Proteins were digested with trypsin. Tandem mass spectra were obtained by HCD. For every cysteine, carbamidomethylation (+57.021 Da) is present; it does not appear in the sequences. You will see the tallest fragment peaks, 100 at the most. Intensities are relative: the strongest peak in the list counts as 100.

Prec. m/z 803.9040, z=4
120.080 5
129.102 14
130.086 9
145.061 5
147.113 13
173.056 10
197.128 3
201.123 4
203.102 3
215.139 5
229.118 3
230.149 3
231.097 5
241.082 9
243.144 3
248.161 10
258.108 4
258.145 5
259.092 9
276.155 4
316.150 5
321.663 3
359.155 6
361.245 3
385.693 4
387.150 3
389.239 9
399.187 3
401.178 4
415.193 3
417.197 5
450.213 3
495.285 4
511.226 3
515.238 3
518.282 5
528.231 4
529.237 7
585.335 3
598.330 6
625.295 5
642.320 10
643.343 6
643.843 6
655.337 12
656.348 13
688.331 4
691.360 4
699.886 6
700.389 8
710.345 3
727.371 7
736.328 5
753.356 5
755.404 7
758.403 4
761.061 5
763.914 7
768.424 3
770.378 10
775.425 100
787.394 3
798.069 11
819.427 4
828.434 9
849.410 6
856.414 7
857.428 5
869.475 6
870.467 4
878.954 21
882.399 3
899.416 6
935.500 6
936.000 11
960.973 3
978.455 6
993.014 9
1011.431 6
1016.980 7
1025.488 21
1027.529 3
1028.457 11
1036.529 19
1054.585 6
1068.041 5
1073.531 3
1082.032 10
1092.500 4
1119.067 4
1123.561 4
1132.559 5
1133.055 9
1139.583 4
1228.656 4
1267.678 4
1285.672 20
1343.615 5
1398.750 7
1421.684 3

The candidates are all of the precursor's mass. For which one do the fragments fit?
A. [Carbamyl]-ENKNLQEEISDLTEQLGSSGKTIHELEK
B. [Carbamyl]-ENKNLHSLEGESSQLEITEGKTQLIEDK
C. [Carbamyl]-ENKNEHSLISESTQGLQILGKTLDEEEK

A, namely [Carbamyl]-ENKNLQEEISDLTEQLGSSGKTIHELEK.

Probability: 99%
Matched peaks: 129.10 is y1-H2O+, 130.09 is y1-NH3+, 145.06 is a1+, 147.11 is y1+, 173.06 is b1+, 197.13 is internal LT-H2O, 201.12 is internal IS, 203.10 is internal TE-CO, 215.14 is internal LT, 229.12 is internal DL, 230.15 is internal KT, 231.10 is internal TE, 241.08 is internal EE-H2O, 243.14 is internal NK, 258.11 is internal QE, 258.15 is y2-H2O+, 259.09 is internal EE, 276.16 is y2+, 316.15 is internal ISD, 321.66 is b5++, 359.16 is internal TEQ, 385.69 is b6++, 387.15 is internal QEE, 389.24 is y3+, 415.19 is b3+, 417.20 is internal SDLT, 450.21 is b7++, 511.23 is b4-H2O+, 518.28 is y4+, 529.24 is b4+, 625.30 is b5-NH3+, 642.32 is b5+, 643.34 is y12++, 643.84 is y12++ M+1, 655.34 is y5+, 691.36 is y19+++, 699.89 is y13++, 700.39 is y13++ M+1, 753.36 is b6-NH3+, 755.40 is y14-NH3++, 763.91 is y14++, 768.42 is y6+, 770.38 is b6+, 819.43 is y15-H2O++, 828.43 is y15++, 869.48 is y7+, 878.95 is y16++, 882.40 is b7-NH3+, 899.42 is b7+, 935.50 is y17++, 936.00 is y17++ M+1, 993.01 is y18++, 1011.43 is b8-NH3+, 1027.53 is y19-H2O++, 1028.46 is b8+, 1036.53 is y19++, 1054.59 is y9+, 1228.66 is y11+, 1267.68 is y12-H2O+, 1285.67 is y12+, 1343.62 is b11+, 1398.75 is y13+